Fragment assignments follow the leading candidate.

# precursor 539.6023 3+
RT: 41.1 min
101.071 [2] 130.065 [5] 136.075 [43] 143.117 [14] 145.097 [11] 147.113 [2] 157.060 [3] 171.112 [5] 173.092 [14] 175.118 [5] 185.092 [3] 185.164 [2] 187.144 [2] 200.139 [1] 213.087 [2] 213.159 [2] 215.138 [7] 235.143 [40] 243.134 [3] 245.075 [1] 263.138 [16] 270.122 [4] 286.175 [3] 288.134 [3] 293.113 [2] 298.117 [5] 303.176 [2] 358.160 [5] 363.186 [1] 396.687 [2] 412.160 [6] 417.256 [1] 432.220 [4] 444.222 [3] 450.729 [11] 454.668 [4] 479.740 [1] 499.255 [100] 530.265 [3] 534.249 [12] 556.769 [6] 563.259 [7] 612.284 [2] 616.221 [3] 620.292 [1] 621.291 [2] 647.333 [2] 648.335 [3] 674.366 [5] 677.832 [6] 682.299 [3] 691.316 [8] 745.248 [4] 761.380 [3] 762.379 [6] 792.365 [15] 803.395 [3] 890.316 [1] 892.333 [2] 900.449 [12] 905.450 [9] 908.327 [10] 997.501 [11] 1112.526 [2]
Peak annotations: imm Y 136.075 | y1 175.118 | internal DP-28 185.092 | internal VI-28 185.164 | internal DP 213.087 | internal VI 213.159 | internal IE-28 215.138 | a2 235.143 | internal IE 243.134 | internal ED 245.075 | b2 263.138 | internal IED 358.160 | y3 417.256 | y8^2 450.729 | y9^2 499.255 | y10^2 556.769 | y11-18^2 612.284 | b5 620.292 | y11^2 621.291 | y12^2 677.832 | y7 803.395 | y8 900.449 | y9 997.501 | y10 1112.526
Proposed peptide: YVIEDPPEGAENKR (0.99)
Mods: none
Formula: C70H109N19O25
Share of listed intensity explained: 59%
Bond coverage: 8 of 13
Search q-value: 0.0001
Order not shown by the fragments: Y1-V2, E8-E11, N12-K13
Another precursor seems to contribute: EWNIGNSEK, 2+, precursor 538.75. Ions: y1 147.113 | y3 363.186 | y5 534.249 | y6 647.333 | y7 761.380

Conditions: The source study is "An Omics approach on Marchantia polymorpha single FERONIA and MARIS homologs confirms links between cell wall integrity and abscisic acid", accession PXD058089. Material from Marchantia polymorpha was analysed. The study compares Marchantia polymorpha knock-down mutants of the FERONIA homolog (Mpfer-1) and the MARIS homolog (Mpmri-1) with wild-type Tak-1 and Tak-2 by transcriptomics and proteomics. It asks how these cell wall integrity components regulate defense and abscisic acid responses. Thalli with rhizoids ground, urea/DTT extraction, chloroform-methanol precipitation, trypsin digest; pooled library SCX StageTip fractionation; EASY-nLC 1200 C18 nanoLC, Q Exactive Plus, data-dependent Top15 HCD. Experimental condition: run type: fraction series; material: thallus with rhizoids; pooled conditions: Tak-1, Tak-2, Mpfer-1, Mpmri-1; extract: strong cation exchange fractionation; fraction: SCX fraction 6. Proteins were digested with trypsin. MS instrument: Q Exactive Plus | fragmentation: HCD.